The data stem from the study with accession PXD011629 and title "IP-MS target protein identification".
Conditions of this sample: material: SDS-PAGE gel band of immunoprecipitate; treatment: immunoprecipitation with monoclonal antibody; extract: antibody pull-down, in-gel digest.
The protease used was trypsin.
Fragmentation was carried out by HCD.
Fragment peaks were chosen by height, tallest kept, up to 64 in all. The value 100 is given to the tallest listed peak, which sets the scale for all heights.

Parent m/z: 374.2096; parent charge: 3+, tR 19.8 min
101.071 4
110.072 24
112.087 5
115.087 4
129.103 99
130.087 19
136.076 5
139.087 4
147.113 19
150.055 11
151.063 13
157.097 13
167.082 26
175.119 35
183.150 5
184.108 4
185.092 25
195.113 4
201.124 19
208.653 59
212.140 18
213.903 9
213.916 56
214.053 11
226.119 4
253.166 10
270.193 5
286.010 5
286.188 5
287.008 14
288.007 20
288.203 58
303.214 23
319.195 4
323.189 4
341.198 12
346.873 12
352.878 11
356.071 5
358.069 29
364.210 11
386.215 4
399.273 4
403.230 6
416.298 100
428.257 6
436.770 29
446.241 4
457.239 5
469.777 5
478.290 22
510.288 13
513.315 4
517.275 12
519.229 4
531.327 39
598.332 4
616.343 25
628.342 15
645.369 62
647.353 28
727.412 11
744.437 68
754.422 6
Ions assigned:
m/z 147.113: y1 +K
m/z 303.214: y2 +R
m/z 416.298: y3 +L
m/z 208.653: y3²⁺
m/z 531.327: y4 +D
m/z 645.369: y5 +N
m/z 323.189: y5²⁺
m/z 744.437: y6 +V
m/z 436.770: y7²⁺ +K
m/z 510.288: y8²⁺ +M[+15.9949]
m/z 129.103: y1-H2O
m/z 130.087: y1-NH3
m/z 286.188: y2-NH3
m/z 399.273: y3-NH3
m/z 513.315: y4-H2O
m/z 628.342: y5-NH3
m/z 727.412: y6-NH3
m/z 364.210: y6-NH3²⁺
m/z 428.257: y7-NH3²⁺
m/z 478.290: y8-CH4SO²⁺
m/z 185.092: b2-CH4SO
m/z 352.878: parent-CH4SO³⁺
m/z 270.193: internal-LR
m/z 457.239: internal-KVND
m/z 112.087: imm R-NH3
Peptide: TM[+15.9949]KVNDLRK (prob. 0.99)
PTMs: oxidation on M2
Elemental formula: C46H85N15O15S
Precursor error: -0.1 ppm
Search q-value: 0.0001
Protein: Cell division cycle and apoptosis regulator protein 1 (CCAR1, Q8IX12)
Residues: 638-646
Neutral mass: 1119.607 Da
Order taken from the database: none